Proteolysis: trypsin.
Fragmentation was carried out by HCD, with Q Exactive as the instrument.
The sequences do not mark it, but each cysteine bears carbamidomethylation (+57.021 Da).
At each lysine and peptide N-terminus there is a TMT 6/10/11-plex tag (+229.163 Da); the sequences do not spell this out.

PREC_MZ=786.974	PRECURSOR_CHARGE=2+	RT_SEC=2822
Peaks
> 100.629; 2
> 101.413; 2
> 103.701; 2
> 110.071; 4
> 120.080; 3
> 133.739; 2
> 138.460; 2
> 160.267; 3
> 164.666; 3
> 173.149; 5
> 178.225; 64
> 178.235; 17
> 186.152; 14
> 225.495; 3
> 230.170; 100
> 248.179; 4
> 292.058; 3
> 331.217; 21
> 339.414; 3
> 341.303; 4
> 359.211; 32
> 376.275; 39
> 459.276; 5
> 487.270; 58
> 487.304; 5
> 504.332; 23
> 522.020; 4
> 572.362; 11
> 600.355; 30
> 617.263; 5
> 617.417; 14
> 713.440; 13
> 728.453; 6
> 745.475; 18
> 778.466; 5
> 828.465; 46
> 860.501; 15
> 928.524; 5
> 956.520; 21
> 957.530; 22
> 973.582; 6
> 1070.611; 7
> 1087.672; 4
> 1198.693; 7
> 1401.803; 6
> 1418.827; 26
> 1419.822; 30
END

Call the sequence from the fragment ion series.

In neutral form, the 2+ precursor at m/z 786.974 has a mass of 1571.933 Da.

y-ion series, C-terminus onward, starting at 19.018 (water plus a proton):
y1 376.275: +357.257 = K(+229.16)
y2 504.332: +128.057 = Q
y3 617.417: +113.085 = L/I
y4 745.475: +128.058 = Q
y5 860.501: +115.026 = D
y6 973.582: +113.081 = L/I
From the final y ion to the whole peptide (MH+): 599.36 = an open gap

b ladder from the N-terminus, baseline proton = 1.007:
b1 359.211: +358.204 = E with the terminal +229.16
b2 487.270: +128.059 = Q
b3 600.355: +113.085 = L/I
b4 713.440: +113.085 = L/I
b5 828.465: +115.025 = D
b6 956.520: +128.055 = Q
Gap from the last b ion to MH+ - H2O: 598.41 = an open gap

EQLLDQLQK matches; calculated mass 1571.929 Da. The masses do not tell L from I, so that choice is not read from the ladders.

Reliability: 0.99
Interpreted peaks:
230.170  tag ion
331.217  a(1)
359.211  b(1)
376.275  y(1)
459.276  a(2)
487.270  b(2)
504.332  y(2)
572.362  a(3)
600.355  b(3)
617.417  y(3)
713.440  b(4)
728.453  y(4)-17
745.475  y(4)
828.465  b(5)
860.501  y(5)
928.524  a(6)
956.520  b(6)
957.530  b(6) 13C
973.582  y(6)